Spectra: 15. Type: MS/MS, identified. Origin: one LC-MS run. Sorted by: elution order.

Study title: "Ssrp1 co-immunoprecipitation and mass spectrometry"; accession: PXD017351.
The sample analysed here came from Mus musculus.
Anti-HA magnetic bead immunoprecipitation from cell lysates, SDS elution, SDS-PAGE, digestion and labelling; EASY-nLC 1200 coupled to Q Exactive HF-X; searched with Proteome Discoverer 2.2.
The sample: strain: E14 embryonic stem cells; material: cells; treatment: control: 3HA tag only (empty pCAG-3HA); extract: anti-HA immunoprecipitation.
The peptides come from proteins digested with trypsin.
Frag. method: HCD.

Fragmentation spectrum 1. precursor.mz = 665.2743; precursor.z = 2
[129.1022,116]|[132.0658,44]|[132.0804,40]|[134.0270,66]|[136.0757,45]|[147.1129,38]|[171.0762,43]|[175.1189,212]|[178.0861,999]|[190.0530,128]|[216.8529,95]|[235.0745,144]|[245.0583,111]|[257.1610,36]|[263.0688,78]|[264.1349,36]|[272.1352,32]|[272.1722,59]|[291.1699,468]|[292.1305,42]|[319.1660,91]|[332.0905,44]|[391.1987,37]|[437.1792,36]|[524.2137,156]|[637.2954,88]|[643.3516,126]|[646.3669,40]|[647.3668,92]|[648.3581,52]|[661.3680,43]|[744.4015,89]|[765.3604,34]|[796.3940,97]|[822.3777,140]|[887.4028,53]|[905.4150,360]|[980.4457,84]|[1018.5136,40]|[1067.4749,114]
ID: C[+58.0055]TSGTGQISTC[+58.0055]R (confidence 90%)
Taxon: Mus musculus
Labelled peaks: a1 134.0270 | y1 175.1189 | a2 235.0745 | b2-H2O 245.0583 | b2 263.0688 | b3-H2O 332.0905 | y3 437.1792 | y4 524.2137 | y5 637.2954 | y6 765.3604 | y7 822.3777 | y8-H2O 905.4150 | y9 980.4457 | y10 1067.4749

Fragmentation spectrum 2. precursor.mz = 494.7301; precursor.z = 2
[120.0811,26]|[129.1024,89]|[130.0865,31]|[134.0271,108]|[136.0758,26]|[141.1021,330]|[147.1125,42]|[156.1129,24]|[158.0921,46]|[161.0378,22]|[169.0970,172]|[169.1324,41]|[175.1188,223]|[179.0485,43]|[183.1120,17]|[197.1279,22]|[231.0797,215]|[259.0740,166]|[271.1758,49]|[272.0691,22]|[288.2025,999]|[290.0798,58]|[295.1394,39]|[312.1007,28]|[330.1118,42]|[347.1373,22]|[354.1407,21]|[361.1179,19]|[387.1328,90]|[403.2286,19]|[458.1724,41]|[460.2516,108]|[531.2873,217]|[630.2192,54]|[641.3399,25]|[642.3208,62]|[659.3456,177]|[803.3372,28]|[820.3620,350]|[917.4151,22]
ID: APC[+58.0055]QAGDLR (confidence 90%)
Taxon: Mus musculus
Labelled peaks: a2 141.1021 | y1-NH3 158.0921 | b2 169.0970 | y1 175.1188 | int(PC[+58.0055]-CO) 231.0797 | int(PC[+58.0055]) 259.0740 | y2-NH3 271.1758 | y2 288.2025 | int(C[+58.0055]Q) 290.0798 | b3-H2O 312.1007 | b3 330.1118 | int(C[+58.0055]QA) 361.1179 | int(PC[+58.0055]Q) 387.1328 | y3 403.2286 | b4 458.1724 | y4 460.2516 | y5 531.2873 | int(PC[+58.0055]QAGD) 630.2192 | y6-H2O 641.3399 | y6-NH3 642.3208 | y6 659.3456 | y7-NH3 803.3372 | y7 820.3620 | y8 917.4151

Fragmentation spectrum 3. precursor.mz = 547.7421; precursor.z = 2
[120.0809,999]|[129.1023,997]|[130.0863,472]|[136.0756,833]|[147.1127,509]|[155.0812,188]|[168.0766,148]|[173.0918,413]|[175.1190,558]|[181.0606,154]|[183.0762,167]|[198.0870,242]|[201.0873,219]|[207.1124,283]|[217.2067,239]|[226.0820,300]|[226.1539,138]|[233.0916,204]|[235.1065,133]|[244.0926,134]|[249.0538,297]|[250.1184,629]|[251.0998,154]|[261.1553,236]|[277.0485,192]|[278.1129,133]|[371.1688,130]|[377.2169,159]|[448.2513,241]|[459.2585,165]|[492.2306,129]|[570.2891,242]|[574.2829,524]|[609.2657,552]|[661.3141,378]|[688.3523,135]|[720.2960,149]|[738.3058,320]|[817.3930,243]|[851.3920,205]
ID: QDLEC[+58.0055]ATTR (confidence 90%)
Labelled peaks: y1 175.1190 | b2-H2O 226.0820 | b2 244.0926 | y3 377.2169 | y4 448.2513 | y5 609.2657 | y6-H2O 720.2960 | y6 738.3058 | y7 851.3920

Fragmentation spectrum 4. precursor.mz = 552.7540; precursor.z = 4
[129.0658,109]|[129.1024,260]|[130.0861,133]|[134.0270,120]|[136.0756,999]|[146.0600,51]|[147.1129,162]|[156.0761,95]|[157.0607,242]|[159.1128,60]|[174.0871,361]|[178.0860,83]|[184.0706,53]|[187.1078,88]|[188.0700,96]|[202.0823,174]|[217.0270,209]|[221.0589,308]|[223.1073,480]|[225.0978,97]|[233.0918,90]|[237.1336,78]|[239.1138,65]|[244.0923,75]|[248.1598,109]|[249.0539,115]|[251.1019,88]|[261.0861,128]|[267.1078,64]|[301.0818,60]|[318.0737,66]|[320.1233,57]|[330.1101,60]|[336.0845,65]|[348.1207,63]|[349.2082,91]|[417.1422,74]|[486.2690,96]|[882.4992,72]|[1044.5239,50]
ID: NSYSC[+58.0055]SVVHEGLHNHHTTK (confidence 90%)
Labelled peaks: y1-H2O 129.1024 | y1-NH3 130.0861 | immonium Y 136.0756 | y1 147.1129 | a2 174.0871 | b2-H2O 184.0706 | b2 202.0823 | y2 248.1598 | int(SC[+58.0055]S-H2O) 318.0737 | int(SC[+58.0055]S) 336.0845 | b3-NH3 348.1207 | y3 349.2082 | y4 486.2690 | y9 1044.5239

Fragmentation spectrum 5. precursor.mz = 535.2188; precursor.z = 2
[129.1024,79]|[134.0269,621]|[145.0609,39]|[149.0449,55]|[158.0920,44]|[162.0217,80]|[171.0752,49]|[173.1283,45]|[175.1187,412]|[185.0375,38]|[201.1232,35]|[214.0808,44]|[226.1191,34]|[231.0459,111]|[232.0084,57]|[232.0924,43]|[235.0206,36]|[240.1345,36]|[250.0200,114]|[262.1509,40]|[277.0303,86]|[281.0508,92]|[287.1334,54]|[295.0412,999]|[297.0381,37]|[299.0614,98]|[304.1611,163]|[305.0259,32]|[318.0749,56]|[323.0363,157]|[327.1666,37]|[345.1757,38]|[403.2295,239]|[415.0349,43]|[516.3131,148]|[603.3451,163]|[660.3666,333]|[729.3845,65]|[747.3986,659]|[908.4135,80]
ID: C[+58.0055]C[+58.0055]SGSLVER (confidence 90%)
Taxon: Mus musculus
Labelled peaks: a1 134.0269 | int(SG) 145.0609 | y1-NH3 158.0920 | int(SL-CO) 173.1283 | y1 175.1187 | int(SL) 201.1232 | int(SGS-H2O) 214.0808 | int(SGS) 232.0924 | y2-NH3 287.1334 | a2 295.0412 | y2 304.1611 | b2-H2O 305.0259 | b2 323.0363 | int(SGSL) 345.1757 | y3 403.2295 | y4 516.3131 | y5 603.3451 | y6 660.3666 | y7-H2O 729.3845 | y7 747.3986 | y8 908.4135

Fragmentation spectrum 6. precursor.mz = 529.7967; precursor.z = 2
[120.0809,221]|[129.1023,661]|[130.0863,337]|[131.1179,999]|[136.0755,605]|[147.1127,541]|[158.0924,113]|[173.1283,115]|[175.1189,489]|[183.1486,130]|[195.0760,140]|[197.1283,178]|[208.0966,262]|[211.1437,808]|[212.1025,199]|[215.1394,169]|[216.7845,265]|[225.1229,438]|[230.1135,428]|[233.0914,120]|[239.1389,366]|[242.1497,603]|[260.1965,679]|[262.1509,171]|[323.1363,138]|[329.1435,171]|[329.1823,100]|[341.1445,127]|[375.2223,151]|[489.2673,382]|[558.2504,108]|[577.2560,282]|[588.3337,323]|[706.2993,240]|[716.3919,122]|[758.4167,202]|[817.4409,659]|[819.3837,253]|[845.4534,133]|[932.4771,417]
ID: LQTQVNDLK (confidence 99%)
Precursor error: +2.0 ppm
Labelled peaks: y1-H2O 129.1023 | y1-NH3 130.0863 | y1 147.1127 | b2-NH3 225.1229 | b2 242.1497 | y2 260.1965 | int(VND) 329.1435 | int(TQV) 329.1823 | y3 375.2223 | y4 489.2673 | y5 588.3337 | y6 716.3919 | y7 817.4409

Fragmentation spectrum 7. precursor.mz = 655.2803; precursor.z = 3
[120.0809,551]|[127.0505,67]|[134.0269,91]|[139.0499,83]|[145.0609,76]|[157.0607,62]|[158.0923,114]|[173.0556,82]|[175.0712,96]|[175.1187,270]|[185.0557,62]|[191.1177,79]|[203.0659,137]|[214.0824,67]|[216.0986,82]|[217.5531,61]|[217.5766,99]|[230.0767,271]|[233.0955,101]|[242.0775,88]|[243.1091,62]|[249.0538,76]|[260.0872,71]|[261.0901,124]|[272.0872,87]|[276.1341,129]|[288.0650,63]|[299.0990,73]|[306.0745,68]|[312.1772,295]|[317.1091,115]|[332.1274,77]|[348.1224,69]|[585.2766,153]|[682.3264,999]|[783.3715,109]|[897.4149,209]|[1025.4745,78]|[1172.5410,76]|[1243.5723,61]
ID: GGDSGSC[+58.0055]VAFQNTPGSEHR (confidence 90%)
Taxon: Mus musculus
Labelled peaks: immonium F 120.0809 | int(SG-H2O) 127.0505 | int(SG) 145.0609 | y1-NH3 158.0923 | int(GD) 173.0556 | int(DS-CO) 175.0712 | y1 175.1187 | int(DS-H2O) 185.0557 | int(DS) 203.0659 | int(NT) 216.0986 | b3 230.0767 | int(C[+58.0055]V-CO) 233.0955 | int(GDS-H2O) 242.0775 | int(QN) 243.1091 | int(SC[+58.0055]) 249.0538 | int(GDS) 260.0872 | int(C[+58.0055]V) 261.0901 | int(FQ) 276.1341 | int(GSC[+58.0055]-H2O) 288.0650 | b4-H2O 299.0990 | int(GSC[+58.0055]) 306.0745 | y2 312.1772 | b4 317.1091 | int(C[+58.0055]VA) 332.1274 | int(SC[+58.0055]V) 348.1224 | y5 585.2766 | y6 682.3264 | y7 783.3715 | y8 897.4149 | y9 1025.4745 | y10 1172.5410 | y11 1243.5723

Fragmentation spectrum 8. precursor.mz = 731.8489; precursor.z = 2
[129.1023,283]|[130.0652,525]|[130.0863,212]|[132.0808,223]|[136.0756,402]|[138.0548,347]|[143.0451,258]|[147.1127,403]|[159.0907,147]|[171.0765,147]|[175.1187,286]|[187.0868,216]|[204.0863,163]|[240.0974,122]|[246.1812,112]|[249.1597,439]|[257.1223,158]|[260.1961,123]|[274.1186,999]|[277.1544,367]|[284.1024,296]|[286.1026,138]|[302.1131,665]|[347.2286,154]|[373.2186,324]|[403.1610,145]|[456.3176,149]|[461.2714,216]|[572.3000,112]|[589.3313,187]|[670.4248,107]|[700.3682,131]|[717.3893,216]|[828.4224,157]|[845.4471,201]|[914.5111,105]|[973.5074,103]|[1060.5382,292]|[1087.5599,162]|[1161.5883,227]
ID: DWTSQQQQNSIK (confidence 99%)
Precursor error: -1.1 ppm
Taxon: Mus musculus
Labelled peaks: y1-H2O 129.1023 | y1-NH3 130.0863 | y1 147.1127 | immonium W 159.0907 | int(QQ) 257.1223 | y2 260.1961 | a2 274.1186 | b2-H2O 284.1024 | b2 302.1131 | y3 347.2286 | b3 403.1610 | y4 461.2714 | y5-NH3 572.3000 | y5 589.3313 | y6-NH3 700.3682 | y6 717.3893 | y7-NH3 828.4224 | y7 845.4471 | y8 973.5074 | y9 1060.5382 | y10 1161.5883

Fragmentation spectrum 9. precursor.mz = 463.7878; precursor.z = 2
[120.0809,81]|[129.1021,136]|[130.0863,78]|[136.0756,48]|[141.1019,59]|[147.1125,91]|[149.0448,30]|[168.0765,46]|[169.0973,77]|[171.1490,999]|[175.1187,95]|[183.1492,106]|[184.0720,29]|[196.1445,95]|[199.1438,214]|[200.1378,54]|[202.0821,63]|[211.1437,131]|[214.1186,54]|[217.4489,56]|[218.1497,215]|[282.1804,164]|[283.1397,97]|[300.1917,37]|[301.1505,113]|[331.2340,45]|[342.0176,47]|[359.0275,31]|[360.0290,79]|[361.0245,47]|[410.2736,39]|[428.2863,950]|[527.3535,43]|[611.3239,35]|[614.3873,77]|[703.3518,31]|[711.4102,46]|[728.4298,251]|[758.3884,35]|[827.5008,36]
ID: VVNSVPLAK (confidence 99%)
Precursor error: +1.5 ppm
Taxon: Mus musculus
Labelled peaks: y1-H2O 129.1021 | y1-NH3 130.0863 | y1 147.1125 | a2 171.1490 | int(PL-CO) 183.1492 | int(NS-H2O) 184.0720 | b2 199.1438 | y2-H2O 200.1378 | int(NS) 202.0821 | int(PL) 211.1437 | int(VN) 214.1186 | y2 218.1497 | int(PLA) 282.1804 | int(VNS-H2O) 283.1397 | int(VNS) 301.1505 | y3 331.2340 | y4-H2O 410.2736 | y4 428.2863 | y5 527.3535 | y6 614.3873 | y7 728.4298 | y8 827.5008

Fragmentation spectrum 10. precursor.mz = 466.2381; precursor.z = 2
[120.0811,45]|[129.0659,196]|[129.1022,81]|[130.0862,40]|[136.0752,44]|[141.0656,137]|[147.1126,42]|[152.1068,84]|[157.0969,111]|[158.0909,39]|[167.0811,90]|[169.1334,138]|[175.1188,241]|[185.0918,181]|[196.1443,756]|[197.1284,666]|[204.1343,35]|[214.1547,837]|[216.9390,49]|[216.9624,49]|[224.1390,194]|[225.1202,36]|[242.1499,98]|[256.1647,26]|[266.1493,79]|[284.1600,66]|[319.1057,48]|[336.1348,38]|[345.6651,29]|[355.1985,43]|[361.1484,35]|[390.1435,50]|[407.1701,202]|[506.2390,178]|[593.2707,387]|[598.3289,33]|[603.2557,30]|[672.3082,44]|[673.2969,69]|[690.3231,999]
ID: QLPSVAC[+58.0055]R (confidence 90%)
Taxon: Mus musculus
Labelled peaks: int(PS-CO) 157.0969 | y1-NH3 158.0909 | int(PS-H2O) 167.0811 | y1 175.1188 | int(PS) 185.0918 | a2 214.1547 | b2-H2O 224.1390 | b2-NH3 225.1202 | b2 242.1499 | int(PSV-H2O) 266.1493 | int(PSV) 284.1600 | y2-NH3 319.1057 | y2 336.1348 | y6^2 345.6651 | int(PSVA) 355.1985 | y3-NH3 390.1435 | y3 407.1701 | y4 506.2390 | y5 593.2707 | y6-H2O 672.3082 | y6-NH3 673.2969 | y6 690.3231

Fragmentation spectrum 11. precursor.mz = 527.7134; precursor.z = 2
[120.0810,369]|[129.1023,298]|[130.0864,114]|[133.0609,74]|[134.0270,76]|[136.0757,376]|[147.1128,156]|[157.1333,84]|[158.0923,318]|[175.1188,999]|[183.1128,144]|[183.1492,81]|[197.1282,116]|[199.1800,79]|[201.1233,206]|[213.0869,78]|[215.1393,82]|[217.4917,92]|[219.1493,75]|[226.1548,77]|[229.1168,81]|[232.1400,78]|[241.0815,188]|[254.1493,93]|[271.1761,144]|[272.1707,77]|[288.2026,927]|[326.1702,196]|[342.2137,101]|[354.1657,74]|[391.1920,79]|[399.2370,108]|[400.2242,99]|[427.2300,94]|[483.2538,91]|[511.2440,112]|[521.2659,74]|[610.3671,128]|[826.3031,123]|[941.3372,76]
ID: LDC[+58.0055]C[+58.0055]LSER (confidence 90%)
Taxon: Mus musculus
Labelled peaks: y1-NH3 158.0923 | y1 175.1188 | a2 201.1233 | b2 229.1168 | y3 391.1920 | y6 826.3031 | y7 941.3372

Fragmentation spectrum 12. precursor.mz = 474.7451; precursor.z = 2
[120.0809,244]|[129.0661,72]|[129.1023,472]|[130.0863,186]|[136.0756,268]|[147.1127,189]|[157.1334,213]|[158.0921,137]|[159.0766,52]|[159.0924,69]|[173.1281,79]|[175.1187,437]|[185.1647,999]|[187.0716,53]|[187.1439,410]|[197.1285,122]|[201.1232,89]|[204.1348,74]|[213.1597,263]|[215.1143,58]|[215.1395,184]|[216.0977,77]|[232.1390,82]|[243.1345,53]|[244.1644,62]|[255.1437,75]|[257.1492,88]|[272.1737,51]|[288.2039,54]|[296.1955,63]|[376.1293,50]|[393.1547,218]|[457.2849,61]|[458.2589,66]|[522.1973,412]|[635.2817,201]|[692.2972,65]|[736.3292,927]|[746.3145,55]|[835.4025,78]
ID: LVTIEC[+58.0055]GR (confidence 90%)
Taxon: Mus musculus
Labelled peaks: y1-NH3 158.0921 | int(VT-CO) 173.1281 | y1 175.1187 | a2 185.1647 | int(TI-CO) 187.1439 | int(TI-H2O) 197.1285 | int(VT) 201.1232 | b2 213.1597 | y2-NH3 215.1143 | int(TI) 215.1395 | y2 232.1390 | int(IE) 243.1345 | b3-H2O 296.1955 | y3-NH3 376.1293 | y3 393.1547 | y4 522.1973 | y5 635.2817 | y6 736.3292 | y7 835.4025

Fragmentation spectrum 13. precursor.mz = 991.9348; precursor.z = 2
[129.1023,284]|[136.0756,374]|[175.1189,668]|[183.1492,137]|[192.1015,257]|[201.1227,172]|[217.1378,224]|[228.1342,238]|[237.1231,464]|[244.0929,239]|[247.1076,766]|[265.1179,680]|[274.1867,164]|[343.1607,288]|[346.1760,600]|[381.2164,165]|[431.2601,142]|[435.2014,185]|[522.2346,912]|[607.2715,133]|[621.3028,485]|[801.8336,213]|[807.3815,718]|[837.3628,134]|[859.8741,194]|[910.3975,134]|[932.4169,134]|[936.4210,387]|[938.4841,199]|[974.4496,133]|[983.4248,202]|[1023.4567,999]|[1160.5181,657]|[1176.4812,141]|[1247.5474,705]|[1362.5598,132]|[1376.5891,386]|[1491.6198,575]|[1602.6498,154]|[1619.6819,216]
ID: YTVQDESHSEWVSC[+58.0055]VR (confidence 90%)
Taxon: Mus musculus
Labelled peaks: immonium Y 136.0756 | y1 175.1189 | int(TV) 201.1227 | int(VQ) 228.1342 | a2 237.1231 | int(QD) 244.0929 | b2-H2O 247.1076 | b2 265.1179 | y2 274.1867 | int(VQD) 343.1607 | b3-H2O 346.1760 | y3 435.2014 | y4 522.2346 | b5 607.2715 | y5 621.3028 | y13-NH3^2 801.8336 | y6 807.3815 | y14^2 859.8741 | y15^2 910.3975 | y7 936.4210 | precursor-NH3^2 983.4248 | y8 1023.4567 | y9 1160.5181 | b10 1176.4812 | y10 1247.5474 | b11 1362.5598 | y11 1376.5891 | y12 1491.6198 | y13-NH3 1602.6498 | y13 1619.6819

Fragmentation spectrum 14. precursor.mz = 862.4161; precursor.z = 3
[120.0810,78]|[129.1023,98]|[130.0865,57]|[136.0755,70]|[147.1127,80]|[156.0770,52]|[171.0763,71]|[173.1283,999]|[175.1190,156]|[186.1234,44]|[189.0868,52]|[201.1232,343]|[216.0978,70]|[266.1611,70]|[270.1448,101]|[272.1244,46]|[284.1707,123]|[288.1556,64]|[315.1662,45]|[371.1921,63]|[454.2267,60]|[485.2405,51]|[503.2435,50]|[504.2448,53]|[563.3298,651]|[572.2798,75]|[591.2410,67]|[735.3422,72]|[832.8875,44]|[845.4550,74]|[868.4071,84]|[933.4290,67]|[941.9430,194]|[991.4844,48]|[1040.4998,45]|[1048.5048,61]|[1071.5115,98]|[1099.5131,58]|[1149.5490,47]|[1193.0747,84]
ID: SLSTTNVFAC[+58.0055]SDRPTVIYSSNHK (confidence 90%)
Taxon: Mus musculus
Labelled peaks: immonium F 120.0810 | y1-H2O 129.1023 | y1-NH3 130.0865 | immonium Y 136.0755 | y1 147.1127 | int(ST-H2O) 171.0763 | a2 173.1283 | int(ST) 189.0868 | b2 201.1232 | int(TN) 216.0978 | y2-H2O 266.1611 | b3-H2O 270.1448 | y2 284.1707 | b3 288.1556 | int(TNV) 315.1662 | b4-H2O 371.1921 | y5 572.2798 | y6 735.3422 | y14^2 832.8875 | y15^2 868.4071 | y16-NH3^2 933.4290 | y16^2 941.9430 | y17^2 991.4844 | y18^2 1048.5048 | y20^2 1149.5490

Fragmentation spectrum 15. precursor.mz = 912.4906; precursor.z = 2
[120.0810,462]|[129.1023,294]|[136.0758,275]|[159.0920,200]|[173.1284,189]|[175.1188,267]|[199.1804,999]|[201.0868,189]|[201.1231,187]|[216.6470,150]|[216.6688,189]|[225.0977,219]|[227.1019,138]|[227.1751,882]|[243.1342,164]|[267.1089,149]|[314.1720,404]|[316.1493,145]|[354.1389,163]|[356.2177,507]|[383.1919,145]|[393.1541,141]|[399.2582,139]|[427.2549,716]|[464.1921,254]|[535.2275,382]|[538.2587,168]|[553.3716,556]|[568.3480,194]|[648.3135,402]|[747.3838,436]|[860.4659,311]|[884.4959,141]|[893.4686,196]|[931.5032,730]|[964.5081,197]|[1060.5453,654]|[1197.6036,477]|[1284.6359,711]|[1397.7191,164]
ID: LIEALSHEAIVLAAC[+58.0055]GR (confidence 90%)
Taxon: Mus musculus
Labelled peaks: int(LS-CO) 173.1284 | y1 175.1188 | a2 199.1804 | int(EA) 201.0868 | int(LS) 201.1231 | int(SH) 225.0977 | b2 227.1751 | int(IE) 243.1342 | int(HE) 267.1089 | int(IEA) 314.1720 | int(SHE) 354.1389 | b3 356.2177 | y3 393.1541 | a4 399.2582 | b4 427.2549 | y4 464.1921 | y5 535.2275 | y6 648.3135 | y7 747.3838 | y8 860.4659 | b8 893.4686 | y9 931.5032 | b9 964.5081 | y10 1060.5453 | y11 1197.6036 | y12 1284.6359 | y13 1397.7191